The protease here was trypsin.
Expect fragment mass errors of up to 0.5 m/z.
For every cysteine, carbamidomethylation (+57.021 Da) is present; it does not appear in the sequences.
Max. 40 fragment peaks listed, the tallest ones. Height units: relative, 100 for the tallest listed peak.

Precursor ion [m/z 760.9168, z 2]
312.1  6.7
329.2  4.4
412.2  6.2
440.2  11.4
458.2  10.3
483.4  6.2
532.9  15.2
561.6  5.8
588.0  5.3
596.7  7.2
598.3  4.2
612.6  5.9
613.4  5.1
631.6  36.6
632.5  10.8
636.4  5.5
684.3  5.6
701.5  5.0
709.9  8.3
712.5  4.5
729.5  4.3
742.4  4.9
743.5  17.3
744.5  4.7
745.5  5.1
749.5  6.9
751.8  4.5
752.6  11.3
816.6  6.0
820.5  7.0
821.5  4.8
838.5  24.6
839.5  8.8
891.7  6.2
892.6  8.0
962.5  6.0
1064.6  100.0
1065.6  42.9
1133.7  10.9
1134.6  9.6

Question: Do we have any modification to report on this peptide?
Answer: Nope.

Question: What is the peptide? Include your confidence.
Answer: MKKGNAAALAYVQR
Confidence: 0.99

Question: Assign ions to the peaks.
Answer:
613.4,b6-17
631.6,y12^2
636.4,y5
701.5,b7
749.5,y6
820.5,y7
821.5,y7 13C
891.7,y8
962.5,y9
1133.7,y11
1134.6,y11 13C

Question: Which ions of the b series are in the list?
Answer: b7.

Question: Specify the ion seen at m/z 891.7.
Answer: m/z 891.7 is assigned as y8, that is, the last 8 residues (AALAYVQR), charge 1+.

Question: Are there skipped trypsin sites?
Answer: 2, on the C-terminal side of K2 and K3.